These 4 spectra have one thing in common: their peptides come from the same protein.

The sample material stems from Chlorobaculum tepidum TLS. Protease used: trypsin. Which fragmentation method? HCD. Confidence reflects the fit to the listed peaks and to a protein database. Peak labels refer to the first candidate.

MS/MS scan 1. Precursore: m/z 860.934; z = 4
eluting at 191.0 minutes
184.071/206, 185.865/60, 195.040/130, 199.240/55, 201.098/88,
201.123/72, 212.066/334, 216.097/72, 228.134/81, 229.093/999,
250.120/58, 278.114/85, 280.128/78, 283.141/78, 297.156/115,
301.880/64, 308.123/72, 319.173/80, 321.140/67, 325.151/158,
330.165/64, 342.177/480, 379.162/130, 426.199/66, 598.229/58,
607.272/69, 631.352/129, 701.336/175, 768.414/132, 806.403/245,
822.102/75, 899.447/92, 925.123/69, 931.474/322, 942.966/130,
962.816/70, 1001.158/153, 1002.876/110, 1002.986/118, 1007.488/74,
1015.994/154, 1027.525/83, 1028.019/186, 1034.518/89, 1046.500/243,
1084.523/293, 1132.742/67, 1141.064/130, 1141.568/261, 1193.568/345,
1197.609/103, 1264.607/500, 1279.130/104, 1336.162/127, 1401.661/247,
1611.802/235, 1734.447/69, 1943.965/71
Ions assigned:
| m/z | ion |
|---|---|
| 319.173 | y3 |
| 631.352 | y6 |
| 768.414 | y7 |
| 931.474 | y8 |
| 1046.500 | y9 |
| 1193.568 | y10 |
| 1264.607 | y11 |
| 1401.661 | y12 |
| 701.336 | y12²⁺ |
| 1611.802 | y14 |
| 806.403 | y14²⁺ |
| 1943.965 | y17 |
| 1015.994 | y18²⁺ |
| 1084.523 | y19²⁺ |
| 1141.064 | y20²⁺ |
| 1197.609 | y21²⁺ |
| 1279.130 | y22²⁺ |
| 1336.162 | y23²⁺ |
| 229.093 | b2 |
| 342.177 | b3 |
| 1007.488 | y18-NH3²⁺ |
| 212.066 | b2-NH3 |
| 325.151 | b3-NH3 |
| 201.098 | a2 |
| 216.097 | internal-TN |
| 228.134 | internal-NI |
| 250.120 | internal-NY-CO |
| 278.114 | internal-NY |
| 283.141 | internal-GQP |
| 330.165 | internal-DIT |
| 379.162 | internal-TNY |
| 1141.568 | y20²⁺ M+1 |
Peptide: NNIVDITNYILHSFGQPLHAFDYHQLAGSR
Est. probability: 99%

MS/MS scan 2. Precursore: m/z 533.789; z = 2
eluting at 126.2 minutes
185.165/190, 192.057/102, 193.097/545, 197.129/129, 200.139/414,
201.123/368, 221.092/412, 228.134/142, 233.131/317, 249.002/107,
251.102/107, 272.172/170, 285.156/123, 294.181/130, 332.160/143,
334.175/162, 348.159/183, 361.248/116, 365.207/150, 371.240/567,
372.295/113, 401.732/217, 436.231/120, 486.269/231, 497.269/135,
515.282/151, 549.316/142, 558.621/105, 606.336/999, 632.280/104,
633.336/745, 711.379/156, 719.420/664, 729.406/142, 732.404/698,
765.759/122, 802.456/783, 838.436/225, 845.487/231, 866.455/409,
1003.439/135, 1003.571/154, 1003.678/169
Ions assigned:
| m/z | ion |
|---|---|
| 436.231 | y3 |
| 549.316 | y4 |
| 606.336 | y5 |
| 719.420 | y6 |
| 866.455 | y7 |
| 201.123 | b2 |
| 348.159 | b3 |
| 802.456 | y7-CH4SO |
| 285.156 | internal-GLN |
Peptide: SIM[Oxidation]IGLNFR
Est. probability: 99%

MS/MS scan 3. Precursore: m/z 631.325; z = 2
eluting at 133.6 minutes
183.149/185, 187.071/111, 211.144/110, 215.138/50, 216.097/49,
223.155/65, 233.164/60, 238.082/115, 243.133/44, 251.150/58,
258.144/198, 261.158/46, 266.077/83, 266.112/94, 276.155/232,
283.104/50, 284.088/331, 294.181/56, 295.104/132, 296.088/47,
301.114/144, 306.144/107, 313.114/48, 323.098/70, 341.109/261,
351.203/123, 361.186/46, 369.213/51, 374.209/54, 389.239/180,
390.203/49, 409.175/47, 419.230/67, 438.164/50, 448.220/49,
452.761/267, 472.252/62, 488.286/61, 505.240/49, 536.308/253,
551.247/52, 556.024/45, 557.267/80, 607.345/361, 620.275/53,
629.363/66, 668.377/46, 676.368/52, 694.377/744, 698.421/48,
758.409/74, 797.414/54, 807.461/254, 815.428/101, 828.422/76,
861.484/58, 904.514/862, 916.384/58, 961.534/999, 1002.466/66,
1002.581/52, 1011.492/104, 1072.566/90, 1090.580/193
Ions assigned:
| m/z | ion |
|---|---|
| 276.155 | y2 |
| 389.239 | y3 |
| 536.308 | y4 |
| 607.345 | y5 |
| 694.377 | y6 |
| 807.461 | y7 |
| 904.514 | y8 |
| 452.761 | y8²⁺ |
| 961.534 | y9 |
| 1090.580 | y10 |
| 301.114 | b3 |
| 258.144 | y2-H2O |
| 676.368 | y6-H2O |
| 1072.566 | y10-H2O |
| 283.104 | b3-H2O |
| 284.088 | b3-NH3 |
| 341.109 | b4-NH3 |
| 438.164 | b5-NH3 |
| 551.247 | b6-NH3 |
| 183.149 | internal-PL-CO |
| 187.071 | internal-EG |
| 211.144 | internal-PL |
| 215.138 | internal-LE-CO |
| 233.164 | internal-FL-CO |
| 243.133 | internal-LE |
| 261.158 | internal-FL |
| 306.144 | internal-SAF |
| 369.213 | internal-PLSA |
| 390.203 | internal-FLE |
| 419.230 | internal-LSAF |
| 629.363 | internal-PLSAFL |
Peptide: GNEGPLSAFLEK
Est. probability: 99%

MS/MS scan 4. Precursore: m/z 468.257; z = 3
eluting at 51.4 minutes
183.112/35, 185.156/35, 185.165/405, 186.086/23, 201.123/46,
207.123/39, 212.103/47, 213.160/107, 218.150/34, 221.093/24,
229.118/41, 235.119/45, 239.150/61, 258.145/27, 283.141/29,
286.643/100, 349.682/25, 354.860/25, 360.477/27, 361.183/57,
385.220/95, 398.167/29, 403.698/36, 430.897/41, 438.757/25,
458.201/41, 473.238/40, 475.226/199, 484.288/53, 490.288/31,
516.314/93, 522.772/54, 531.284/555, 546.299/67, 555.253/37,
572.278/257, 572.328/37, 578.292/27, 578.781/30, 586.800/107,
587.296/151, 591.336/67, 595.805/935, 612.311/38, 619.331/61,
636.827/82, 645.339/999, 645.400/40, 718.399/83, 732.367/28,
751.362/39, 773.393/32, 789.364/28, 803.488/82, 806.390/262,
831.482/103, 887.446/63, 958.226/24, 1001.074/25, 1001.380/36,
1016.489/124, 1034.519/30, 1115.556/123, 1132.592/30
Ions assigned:
| m/z | ion |
|---|---|
| 361.183 | y3 |
| 475.226 | y4 |
| 572.278 | y5 |
| 286.643 | y5²⁺ |
| 806.390 | y7 |
| 403.698 | y7²⁺ |
| 531.284 | y9²⁺ |
| 595.805 | y10²⁺ |
| 645.339 | y11²⁺ |
| 213.160 | b2 |
| 831.482 | b7 |
| 458.201 | y4-NH3 |
| 555.253 | y5-NH3 |
| 789.364 | y7-NH3 |
| 473.238 | y8-NH3²⁺ |
| 522.772 | y9-NH3²⁺ |
| 586.800 | y10-H2O²⁺ |
| 587.296 | y10-NH3²⁺ |
| 636.827 | y11-NH3²⁺ |
| 185.165 | a2 |
| 803.488 | a7 |
| 186.086 | internal-NA |
| 201.123 | internal-VE-CO |
| 207.123 | internal-PH-CO |
| 212.103 | internal-PN |
| 229.118 | internal-VE |
| 235.119 | internal-PH |
| 283.141 | internal-PNA |
| 385.220 | internal-EVR |
| 398.167 | internal-PNAD |
| 484.288 | internal-VEVR |
| 490.288 | internal-VRPH |
Peptide: IVEVRPHPNADR
Est. probability: 99%

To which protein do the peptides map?
Phenylalanine--tRNA ligase beta subunit (pheT, Q8KEF9).

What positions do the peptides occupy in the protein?
IVEVRPHPNADR (51-62), NNIVDITNYILHSFGQPLHAFDYHQLAGSR (247-276), SIMIGLNFR (504-512), GNEGPLSAFLEK (587-598).

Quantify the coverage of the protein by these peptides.
63 out of 810 residues (8%).